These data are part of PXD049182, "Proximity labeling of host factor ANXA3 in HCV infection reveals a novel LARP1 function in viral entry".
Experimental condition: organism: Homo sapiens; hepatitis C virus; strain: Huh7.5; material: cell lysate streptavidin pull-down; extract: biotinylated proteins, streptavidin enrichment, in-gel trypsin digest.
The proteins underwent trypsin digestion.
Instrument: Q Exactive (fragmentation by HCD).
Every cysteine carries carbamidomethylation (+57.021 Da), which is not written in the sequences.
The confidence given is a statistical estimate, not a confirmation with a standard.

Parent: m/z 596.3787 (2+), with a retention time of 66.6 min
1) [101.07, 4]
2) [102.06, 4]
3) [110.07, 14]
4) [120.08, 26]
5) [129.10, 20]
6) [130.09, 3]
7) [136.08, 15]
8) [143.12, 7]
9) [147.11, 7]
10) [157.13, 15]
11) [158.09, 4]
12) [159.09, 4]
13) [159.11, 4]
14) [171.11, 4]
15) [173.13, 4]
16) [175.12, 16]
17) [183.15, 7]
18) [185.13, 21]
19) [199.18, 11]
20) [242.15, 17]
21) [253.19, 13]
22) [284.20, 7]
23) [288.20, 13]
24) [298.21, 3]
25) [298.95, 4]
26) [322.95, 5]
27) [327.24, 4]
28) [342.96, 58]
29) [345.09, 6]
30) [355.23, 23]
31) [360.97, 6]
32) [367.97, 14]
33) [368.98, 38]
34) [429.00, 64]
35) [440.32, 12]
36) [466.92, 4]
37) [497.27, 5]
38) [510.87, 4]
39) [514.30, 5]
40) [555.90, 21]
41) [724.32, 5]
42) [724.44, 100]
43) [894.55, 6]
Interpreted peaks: 175.12 (y(1)+), 288.20 (y(2)+), 514.30 (y(4)+), 724.44 (y(6)+), 894.55 (y(8)+), 185.13 (b(2)+), 298.21 (b(3)+), 355.23 (b(4)+), 158.09 (y(1)-NH3+), 497.27 (y(4)-NH3+), 157.13 (a(2)+), 327.24 (a(4)+), 242.15 (ALG internal), 284.20 (LGI internal), 102.06 (E immonium)
Peptide: LALGIPLPELR (prob. 99%)
Modifications: none; Theoretical neutral mass: 1190.7387 Da; Mass error: +3.5 ppm; Bonds covered: 7 of 10; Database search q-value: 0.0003; From protein: Multifunctional protein CAD (CAD, P27708); Precursor neutral mass: 1190.743 Da; Order not fixed by the main ion series: L1-A2, P6-L7, P8-E9